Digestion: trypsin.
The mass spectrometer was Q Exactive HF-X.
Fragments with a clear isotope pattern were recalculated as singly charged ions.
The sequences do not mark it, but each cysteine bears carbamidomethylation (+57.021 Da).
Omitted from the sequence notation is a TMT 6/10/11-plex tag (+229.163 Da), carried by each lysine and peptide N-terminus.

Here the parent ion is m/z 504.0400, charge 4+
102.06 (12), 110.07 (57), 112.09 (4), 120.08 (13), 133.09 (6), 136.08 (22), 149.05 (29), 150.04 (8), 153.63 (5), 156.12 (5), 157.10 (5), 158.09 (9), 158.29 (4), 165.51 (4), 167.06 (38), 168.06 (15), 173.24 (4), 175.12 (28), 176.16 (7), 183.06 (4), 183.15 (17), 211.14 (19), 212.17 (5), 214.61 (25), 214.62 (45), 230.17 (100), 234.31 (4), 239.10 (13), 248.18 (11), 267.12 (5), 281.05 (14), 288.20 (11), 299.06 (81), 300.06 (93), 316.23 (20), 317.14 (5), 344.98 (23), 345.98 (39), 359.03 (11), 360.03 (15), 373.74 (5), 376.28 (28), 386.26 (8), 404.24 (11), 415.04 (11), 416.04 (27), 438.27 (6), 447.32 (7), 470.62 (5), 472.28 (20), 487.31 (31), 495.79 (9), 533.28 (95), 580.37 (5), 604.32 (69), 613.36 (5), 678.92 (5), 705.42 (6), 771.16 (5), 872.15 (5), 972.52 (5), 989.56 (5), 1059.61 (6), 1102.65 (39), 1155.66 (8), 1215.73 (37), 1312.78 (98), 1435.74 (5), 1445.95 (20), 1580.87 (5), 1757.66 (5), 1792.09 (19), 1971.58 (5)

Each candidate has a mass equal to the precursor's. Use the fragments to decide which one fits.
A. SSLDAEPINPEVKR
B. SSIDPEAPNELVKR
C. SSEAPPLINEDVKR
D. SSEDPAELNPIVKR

Which one? C, SSEAPPLINEDVKR. Matched fragment ions of the b and y series: 3 for A, 3 for B, 13 for C and 4 for D.

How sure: confident, 99%
Matched peaks: 230.17 is cleaved tag; 1312.78 is y_9; 533.28 is b_3; 604.32 is b_4; 1102.65 is y_7; 1215.73 is y_8; 175.12 is y_1; 316.23 is y_3^2; 102.06 is immonium E; 404.24 is b_2; 158.09 is y_1-NH3; 705.42 is y_10^2; 438.27 is y_5^2; 989.56 is y_6; 470.62 is y_10^3; 373.74 is y_4^2; 112.09 is immonium R-NH3